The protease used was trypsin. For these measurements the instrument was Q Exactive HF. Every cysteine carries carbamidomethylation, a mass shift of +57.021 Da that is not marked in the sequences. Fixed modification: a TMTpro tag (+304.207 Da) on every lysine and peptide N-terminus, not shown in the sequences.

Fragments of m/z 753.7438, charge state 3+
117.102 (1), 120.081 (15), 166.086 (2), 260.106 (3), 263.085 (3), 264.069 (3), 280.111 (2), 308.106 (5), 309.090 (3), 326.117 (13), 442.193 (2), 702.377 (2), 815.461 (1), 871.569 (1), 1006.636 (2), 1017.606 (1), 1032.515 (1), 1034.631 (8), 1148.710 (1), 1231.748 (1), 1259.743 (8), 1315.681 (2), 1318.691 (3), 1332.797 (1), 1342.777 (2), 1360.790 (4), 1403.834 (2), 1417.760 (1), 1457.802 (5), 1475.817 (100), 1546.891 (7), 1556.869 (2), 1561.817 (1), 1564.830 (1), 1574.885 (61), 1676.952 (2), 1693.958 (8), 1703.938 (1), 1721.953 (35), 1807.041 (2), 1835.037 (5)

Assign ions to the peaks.
120.081 = Imm-F, 166.086 = y1, 260.106 = int(VC), 308.106 = y2-H2O, 326.117 = y2, 442.193 = int(PQTD), 871.569 = b5, 1006.636 = a6, 1017.606 = b6-NH3, 1034.631 = b6, 1231.748 = a8, 1259.743 = b8, 1332.797 = a9, 1342.777 = b9-H2O, 1360.790 = b9, 1457.802 = b10-H2O, 1475.817 = b10, 1546.891 = a11, 1556.869 = b11-H2O, 1574.885 = b11, 1693.958 = a12, 1703.938 = b12-H2O, 1721.953 = b12, 1807.041 = a13, 1835.037 = b13

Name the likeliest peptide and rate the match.
LRPLSYPQTDVFLVCF
Estimated confidence: very strong
Not ruled out: nothing close

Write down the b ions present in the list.
b5, b6, b8, b9, b10, b11, b12 and b13.

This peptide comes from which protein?
Cell division control protein 42 homolog (Cdc42, Q8CFN2), residues 67 to 82.

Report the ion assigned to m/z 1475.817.
The peak at m/z 1475.817 belongs to b10, i.e. the first 10 residues (LRPLSYPQTD), charge 1+.

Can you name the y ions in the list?
y1 and y2.